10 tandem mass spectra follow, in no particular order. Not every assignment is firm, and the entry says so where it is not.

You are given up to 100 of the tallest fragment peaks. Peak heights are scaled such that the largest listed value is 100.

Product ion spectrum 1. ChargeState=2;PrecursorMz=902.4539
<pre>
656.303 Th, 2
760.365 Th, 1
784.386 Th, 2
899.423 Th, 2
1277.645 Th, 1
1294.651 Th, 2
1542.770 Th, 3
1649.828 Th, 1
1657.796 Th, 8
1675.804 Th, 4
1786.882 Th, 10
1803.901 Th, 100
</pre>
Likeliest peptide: no reliable match

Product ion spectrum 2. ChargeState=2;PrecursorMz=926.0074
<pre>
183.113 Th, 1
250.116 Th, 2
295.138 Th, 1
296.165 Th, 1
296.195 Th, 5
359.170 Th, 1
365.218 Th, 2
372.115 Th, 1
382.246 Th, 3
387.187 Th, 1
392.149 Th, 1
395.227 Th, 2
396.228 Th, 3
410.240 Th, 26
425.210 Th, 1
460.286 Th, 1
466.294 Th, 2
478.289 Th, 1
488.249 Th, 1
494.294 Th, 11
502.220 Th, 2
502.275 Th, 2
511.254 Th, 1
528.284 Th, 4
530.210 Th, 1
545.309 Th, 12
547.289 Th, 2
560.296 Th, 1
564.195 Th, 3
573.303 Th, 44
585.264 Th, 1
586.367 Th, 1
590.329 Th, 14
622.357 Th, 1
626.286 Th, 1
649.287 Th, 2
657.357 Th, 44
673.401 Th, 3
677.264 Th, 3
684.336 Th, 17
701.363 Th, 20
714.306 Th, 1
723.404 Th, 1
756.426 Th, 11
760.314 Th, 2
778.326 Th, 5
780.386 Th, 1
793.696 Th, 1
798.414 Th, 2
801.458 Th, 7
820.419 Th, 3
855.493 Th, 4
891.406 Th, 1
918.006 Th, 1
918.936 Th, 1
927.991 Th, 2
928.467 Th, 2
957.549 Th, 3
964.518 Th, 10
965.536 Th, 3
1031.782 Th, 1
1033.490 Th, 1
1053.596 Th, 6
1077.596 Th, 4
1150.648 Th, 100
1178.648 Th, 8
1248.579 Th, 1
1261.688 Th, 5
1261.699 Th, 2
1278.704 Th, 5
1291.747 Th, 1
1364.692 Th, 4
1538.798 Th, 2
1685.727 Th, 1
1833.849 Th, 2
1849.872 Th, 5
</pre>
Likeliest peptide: no peptide assigned

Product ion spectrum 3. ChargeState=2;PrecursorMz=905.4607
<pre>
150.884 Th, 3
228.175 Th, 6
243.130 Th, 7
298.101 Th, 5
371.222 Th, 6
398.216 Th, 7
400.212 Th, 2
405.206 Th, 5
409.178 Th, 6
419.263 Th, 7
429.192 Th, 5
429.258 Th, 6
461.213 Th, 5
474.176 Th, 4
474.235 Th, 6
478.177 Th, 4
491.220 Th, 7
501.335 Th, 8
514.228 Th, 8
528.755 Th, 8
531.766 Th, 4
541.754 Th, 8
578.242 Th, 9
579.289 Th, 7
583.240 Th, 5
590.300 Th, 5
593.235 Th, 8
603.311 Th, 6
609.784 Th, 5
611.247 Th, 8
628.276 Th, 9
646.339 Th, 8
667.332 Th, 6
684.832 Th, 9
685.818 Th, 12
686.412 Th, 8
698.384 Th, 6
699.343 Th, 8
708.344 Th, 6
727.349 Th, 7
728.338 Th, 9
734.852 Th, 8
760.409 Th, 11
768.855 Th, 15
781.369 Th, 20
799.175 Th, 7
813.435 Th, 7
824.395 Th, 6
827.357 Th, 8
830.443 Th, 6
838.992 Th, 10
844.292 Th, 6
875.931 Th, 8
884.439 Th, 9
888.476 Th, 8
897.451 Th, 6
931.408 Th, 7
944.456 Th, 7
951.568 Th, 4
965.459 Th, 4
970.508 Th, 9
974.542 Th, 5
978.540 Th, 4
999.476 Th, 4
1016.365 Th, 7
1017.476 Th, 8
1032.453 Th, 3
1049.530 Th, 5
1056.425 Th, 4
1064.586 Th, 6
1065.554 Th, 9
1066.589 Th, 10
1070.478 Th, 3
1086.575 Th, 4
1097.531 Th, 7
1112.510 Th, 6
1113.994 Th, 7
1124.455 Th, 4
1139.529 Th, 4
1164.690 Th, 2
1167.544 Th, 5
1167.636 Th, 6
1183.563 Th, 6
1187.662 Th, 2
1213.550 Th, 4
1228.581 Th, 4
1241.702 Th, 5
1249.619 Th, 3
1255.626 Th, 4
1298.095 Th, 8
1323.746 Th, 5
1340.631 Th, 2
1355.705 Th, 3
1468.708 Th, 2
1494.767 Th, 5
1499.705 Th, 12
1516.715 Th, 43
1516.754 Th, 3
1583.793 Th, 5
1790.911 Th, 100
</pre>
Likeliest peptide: no confident match

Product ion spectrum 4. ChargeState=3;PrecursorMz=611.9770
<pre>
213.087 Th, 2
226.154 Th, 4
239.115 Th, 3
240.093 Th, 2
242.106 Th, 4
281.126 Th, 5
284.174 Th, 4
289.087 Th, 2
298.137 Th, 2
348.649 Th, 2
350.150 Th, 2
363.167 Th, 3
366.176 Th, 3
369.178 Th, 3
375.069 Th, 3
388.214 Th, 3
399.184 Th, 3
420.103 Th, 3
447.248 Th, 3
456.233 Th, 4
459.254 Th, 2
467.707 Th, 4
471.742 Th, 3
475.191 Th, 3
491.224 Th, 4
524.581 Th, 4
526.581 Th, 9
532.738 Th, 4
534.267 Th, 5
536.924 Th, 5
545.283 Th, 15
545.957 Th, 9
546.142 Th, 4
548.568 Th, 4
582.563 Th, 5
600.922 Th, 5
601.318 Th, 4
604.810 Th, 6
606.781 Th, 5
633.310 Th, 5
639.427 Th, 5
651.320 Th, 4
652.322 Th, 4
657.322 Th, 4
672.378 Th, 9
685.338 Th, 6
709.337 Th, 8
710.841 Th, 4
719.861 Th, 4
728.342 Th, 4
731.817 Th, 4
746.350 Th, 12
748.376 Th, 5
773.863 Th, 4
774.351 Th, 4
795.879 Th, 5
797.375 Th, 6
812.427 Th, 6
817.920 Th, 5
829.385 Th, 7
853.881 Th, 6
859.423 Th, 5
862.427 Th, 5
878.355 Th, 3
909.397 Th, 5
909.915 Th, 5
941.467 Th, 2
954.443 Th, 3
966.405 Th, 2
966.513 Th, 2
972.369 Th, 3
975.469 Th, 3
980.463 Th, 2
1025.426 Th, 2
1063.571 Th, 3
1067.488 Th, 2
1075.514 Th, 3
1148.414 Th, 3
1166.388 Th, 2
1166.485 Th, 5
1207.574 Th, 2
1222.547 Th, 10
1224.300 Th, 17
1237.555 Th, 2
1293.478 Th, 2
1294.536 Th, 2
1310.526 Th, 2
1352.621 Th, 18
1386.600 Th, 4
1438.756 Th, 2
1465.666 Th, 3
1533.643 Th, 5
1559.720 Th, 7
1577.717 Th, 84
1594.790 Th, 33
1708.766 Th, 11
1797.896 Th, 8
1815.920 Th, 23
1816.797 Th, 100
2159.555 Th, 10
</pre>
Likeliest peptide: not identified

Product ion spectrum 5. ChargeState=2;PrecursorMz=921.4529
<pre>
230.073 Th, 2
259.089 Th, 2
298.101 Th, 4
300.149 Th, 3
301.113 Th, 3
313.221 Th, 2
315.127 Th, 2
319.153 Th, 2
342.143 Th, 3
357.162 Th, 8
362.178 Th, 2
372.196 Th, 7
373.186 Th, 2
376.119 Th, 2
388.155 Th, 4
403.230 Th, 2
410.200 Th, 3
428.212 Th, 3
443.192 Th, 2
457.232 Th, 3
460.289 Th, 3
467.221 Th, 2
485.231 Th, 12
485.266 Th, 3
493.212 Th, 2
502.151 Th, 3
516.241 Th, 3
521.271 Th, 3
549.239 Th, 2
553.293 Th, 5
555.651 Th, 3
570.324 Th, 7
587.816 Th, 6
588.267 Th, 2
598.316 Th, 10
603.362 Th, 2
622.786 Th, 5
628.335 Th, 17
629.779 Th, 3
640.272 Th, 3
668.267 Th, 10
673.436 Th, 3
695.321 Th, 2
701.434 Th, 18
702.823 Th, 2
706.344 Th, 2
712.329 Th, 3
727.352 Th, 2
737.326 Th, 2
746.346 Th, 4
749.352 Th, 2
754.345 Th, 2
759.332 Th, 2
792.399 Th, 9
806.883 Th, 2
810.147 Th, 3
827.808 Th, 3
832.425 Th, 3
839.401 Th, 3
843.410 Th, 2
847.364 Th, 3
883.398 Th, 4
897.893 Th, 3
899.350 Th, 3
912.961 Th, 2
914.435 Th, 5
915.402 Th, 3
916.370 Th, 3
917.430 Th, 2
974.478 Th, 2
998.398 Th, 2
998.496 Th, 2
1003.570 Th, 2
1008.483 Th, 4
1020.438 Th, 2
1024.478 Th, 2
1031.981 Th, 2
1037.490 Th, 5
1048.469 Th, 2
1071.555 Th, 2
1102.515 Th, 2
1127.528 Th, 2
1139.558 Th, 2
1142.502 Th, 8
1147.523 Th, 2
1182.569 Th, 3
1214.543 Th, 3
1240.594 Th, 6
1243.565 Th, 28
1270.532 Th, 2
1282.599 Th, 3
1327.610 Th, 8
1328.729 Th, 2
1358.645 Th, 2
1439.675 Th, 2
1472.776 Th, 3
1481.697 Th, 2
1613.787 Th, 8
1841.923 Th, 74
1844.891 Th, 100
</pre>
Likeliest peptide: unidentified

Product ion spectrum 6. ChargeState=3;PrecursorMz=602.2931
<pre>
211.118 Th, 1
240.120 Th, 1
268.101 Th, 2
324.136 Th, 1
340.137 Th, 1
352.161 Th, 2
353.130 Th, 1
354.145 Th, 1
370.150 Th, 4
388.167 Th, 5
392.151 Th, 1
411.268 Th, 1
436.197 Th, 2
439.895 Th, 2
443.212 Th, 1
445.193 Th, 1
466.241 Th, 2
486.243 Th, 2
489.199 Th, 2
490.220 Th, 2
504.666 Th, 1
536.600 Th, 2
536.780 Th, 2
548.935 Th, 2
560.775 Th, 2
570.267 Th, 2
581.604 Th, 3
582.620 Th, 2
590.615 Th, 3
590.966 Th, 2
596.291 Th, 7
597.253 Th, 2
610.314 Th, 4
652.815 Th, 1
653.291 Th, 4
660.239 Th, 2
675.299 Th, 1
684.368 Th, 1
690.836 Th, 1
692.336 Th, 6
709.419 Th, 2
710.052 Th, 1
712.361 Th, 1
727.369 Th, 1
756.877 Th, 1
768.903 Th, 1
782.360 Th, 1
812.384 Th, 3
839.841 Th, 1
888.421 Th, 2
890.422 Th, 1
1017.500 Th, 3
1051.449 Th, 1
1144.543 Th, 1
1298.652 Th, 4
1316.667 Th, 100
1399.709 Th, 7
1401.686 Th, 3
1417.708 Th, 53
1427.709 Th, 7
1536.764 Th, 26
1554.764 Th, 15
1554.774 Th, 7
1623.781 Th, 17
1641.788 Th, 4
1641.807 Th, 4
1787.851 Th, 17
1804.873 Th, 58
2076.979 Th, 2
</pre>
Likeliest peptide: none found

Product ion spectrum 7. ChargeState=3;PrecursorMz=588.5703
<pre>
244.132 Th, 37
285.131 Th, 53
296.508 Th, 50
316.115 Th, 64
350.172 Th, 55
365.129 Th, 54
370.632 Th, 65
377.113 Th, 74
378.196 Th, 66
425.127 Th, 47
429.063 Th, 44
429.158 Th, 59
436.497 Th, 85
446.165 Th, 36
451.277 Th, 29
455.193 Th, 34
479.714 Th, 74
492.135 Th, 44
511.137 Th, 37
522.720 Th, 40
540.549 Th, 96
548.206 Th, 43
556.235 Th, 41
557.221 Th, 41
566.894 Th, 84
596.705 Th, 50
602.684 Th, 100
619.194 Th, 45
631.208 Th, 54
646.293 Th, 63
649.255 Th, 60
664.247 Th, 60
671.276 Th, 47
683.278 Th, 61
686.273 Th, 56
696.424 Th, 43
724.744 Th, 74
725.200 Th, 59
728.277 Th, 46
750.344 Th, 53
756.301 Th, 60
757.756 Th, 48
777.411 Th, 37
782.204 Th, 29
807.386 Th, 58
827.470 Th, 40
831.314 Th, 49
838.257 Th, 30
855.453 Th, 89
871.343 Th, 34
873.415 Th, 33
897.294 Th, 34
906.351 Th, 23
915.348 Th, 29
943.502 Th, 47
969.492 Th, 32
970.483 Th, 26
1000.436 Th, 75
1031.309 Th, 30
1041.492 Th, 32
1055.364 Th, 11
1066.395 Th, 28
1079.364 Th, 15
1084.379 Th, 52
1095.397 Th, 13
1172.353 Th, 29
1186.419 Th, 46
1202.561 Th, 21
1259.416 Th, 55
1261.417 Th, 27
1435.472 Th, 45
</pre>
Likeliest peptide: NDKYAGEEGM(+15.99)MEDMK
ID confidence: doubtful
Runners-up: NDKYAGEEGMM(+15.99)EDMK, doubtful; NDKYAGEEGMMEDM(+15.99)K, doubtful
Localization is not certain.
Peak labels (top candidate):
mz,ion
429.158,y7++
686.273,b12++

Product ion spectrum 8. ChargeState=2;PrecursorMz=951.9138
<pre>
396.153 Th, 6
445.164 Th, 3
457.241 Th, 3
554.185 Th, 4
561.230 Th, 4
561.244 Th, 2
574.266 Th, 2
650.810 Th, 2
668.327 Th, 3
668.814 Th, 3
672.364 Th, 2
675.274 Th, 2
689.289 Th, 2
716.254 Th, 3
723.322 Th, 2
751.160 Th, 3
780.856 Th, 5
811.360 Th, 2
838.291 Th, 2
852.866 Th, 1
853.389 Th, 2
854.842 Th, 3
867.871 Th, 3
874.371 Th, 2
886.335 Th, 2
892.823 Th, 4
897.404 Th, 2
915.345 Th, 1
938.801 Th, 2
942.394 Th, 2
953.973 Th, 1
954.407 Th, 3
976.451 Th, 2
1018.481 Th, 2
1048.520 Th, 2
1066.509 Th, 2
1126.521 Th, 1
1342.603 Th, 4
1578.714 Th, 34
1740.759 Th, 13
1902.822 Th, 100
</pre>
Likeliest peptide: unidentified

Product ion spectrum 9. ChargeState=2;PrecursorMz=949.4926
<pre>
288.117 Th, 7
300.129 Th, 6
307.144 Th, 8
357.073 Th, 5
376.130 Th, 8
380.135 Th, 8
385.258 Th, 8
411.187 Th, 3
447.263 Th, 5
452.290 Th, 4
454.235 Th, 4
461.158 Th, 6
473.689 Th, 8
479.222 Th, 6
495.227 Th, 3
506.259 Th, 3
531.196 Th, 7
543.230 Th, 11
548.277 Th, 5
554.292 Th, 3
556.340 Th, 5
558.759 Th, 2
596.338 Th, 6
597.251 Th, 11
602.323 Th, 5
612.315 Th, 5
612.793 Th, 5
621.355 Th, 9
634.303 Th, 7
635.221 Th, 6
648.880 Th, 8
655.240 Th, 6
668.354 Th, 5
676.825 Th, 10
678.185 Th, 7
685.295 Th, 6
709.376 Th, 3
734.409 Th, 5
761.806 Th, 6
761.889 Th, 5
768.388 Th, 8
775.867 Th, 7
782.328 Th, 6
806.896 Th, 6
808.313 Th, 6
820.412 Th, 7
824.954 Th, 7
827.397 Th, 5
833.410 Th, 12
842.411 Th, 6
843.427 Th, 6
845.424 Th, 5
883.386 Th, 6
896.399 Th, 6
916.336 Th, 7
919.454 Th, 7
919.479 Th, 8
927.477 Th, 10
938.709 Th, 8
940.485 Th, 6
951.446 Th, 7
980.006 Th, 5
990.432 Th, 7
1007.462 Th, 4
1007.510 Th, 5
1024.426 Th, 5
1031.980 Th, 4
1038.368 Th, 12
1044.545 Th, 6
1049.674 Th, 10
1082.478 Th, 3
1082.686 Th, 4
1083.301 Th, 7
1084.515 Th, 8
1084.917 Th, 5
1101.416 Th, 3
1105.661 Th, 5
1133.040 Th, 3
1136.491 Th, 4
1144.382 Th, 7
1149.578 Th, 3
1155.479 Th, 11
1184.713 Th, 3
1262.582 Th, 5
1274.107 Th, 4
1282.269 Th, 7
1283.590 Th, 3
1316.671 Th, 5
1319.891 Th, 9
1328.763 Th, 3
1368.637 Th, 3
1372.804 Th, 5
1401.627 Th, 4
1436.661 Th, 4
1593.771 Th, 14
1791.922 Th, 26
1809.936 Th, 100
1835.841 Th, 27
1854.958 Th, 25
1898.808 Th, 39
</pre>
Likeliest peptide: no peptide assigned

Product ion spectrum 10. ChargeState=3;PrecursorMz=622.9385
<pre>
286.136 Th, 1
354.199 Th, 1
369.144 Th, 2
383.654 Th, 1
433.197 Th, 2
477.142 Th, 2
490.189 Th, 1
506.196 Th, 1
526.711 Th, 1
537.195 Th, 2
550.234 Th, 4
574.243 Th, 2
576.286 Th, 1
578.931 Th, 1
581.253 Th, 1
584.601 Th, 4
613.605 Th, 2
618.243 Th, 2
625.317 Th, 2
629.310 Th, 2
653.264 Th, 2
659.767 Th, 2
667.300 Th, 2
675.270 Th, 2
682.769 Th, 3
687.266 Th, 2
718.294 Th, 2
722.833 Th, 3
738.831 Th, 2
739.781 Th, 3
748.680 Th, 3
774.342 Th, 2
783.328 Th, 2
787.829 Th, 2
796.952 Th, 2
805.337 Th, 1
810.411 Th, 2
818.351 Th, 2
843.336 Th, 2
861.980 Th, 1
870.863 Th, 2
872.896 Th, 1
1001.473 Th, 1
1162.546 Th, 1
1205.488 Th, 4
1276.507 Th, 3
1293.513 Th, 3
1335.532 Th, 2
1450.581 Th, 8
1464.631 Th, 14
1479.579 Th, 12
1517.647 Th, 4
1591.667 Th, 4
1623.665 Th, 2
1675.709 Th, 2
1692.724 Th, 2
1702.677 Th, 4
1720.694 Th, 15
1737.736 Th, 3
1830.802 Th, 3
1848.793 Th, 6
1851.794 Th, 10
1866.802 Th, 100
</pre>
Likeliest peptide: unidentified

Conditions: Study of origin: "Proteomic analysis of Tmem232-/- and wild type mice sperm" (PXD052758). Taxon: Mus musculus. The study asks how loss of the transmembrane protein TMEM232 causes immotile, malformed sperm and male infertility in mice. Sperm from caudal epididymides of three Tmem232 knockout and three wild-type adult mice were compared by TMT-labelled quantitative proteomics. Digestion: trypsin. The measurements were made on timsTOF Pro. Fragment m/z values are singly charged equivalents where a charge could be assigned, and as recorded otherwise.